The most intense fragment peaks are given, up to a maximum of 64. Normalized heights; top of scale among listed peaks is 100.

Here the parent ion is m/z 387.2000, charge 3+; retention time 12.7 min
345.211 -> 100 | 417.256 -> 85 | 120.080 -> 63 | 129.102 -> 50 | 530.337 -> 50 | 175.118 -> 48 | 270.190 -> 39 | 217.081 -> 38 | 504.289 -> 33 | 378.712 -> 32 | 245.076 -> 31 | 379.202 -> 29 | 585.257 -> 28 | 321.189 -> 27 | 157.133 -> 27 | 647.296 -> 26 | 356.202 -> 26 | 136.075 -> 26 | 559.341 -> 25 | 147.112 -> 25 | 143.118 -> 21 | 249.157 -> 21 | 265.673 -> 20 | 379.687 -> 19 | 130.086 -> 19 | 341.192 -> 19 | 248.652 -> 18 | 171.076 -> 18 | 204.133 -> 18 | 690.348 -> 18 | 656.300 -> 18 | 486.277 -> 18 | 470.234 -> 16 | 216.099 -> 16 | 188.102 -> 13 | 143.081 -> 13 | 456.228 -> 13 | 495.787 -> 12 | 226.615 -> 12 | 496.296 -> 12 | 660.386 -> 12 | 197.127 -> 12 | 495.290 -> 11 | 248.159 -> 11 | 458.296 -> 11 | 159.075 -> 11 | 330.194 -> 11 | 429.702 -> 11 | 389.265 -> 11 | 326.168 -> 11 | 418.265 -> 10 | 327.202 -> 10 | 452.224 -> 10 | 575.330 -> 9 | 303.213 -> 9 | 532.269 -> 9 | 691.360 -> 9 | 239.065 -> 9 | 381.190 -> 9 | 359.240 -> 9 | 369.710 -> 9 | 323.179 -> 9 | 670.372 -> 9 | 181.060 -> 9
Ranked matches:
1. RLFSADEHGK, 99%
PTMs: none; Calculated monoisotopic mass: 1158.5782 Da; Precursor error: +0.0 ppm; Explained intensity: 37%; Bonds covered: 8 of 9; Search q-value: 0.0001; From protein: WD repeat and FYVE domain-containing protein 2 (wdfy-2, Q18964); Taxon: Caenorhabditis elegans; Neutral mass: 1158.578 Da; Residues whose order the peaks leave open: R1-L2
Assignments: y(1) +K (147.112), y(2) +G (204.133), y(3) +H (341.192), y(4) +E (470.234), y(5) +D (585.257), y(6) +A (656.300), b(2) +RL (270.190), b(3) +F (417.256), b(4) +S (504.289), b(5) +A (575.330), b(6) +D (690.348), y(1)-H2O (129.102), y(1)-NH3 (130.086), y(3)-H2O (323.179), y(4)-H2O (452.224), y(4)-H2O++ (226.615), b(4)-H2O (486.277), a(3) (389.265), precursor-H2O+++ (381.190), immonium F (120.080)

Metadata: The origin of the sample is Caenorhabditis elegans. Conditions of this sample: material: embryos; treatment: heat stress (26 °C); extract: GFP-Trap immunoprecipitation. Digest: trypsin. Acquisition details: instrument Orbitrap Exploris 480, fragmentation HCD.